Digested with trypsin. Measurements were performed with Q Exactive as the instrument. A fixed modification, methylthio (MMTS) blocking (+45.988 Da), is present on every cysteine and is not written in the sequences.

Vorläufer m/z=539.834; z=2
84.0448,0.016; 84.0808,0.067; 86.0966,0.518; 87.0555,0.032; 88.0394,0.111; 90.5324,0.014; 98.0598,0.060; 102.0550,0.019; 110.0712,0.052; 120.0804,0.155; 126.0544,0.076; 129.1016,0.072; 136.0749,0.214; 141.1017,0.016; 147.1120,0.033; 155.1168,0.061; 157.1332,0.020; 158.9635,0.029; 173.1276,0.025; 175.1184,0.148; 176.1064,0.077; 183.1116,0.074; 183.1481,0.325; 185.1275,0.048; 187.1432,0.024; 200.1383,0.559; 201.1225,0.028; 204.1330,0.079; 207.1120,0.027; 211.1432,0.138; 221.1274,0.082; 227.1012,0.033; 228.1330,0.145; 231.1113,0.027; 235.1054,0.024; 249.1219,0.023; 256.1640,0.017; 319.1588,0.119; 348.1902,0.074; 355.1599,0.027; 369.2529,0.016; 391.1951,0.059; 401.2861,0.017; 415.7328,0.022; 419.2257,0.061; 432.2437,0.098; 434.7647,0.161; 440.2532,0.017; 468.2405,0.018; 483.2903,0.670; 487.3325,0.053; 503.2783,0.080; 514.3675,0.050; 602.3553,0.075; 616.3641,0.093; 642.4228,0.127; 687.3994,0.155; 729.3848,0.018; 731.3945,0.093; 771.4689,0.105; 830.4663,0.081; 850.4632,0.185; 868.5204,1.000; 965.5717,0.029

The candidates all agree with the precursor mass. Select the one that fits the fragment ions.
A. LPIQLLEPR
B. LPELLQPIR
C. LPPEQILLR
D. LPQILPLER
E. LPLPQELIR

C. Matched b and y ions: 6 for A, 6 for B, 10 for C, 6 for D and 7 for E.

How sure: 0.99
Assignments:
868.52 → y7
483.29 → y8 2+
86.10 → imm. L/I
183.15 → a2
434.76 → y7 2+
175.12 → y1
211.14 → b2
642.42 → y5
771.47 → y6
419.23 → b4-H2O
514.37 → y4
227.10 → internal PE
965.57 → y8
355.16 → internal PEQ
102.06 → imm. E
468.24 → internal PEQI
401.29 → y3
84.04 → imm. E-H2O
Looks chimeric with: NLYALAIDGK [z=2] - y1 147.11, y2 204.13, b2 228.13, y3 319.16, b3 391.20, y4 432.24, y5 503.28, y6 616.36, y7 687.40, y8 850.46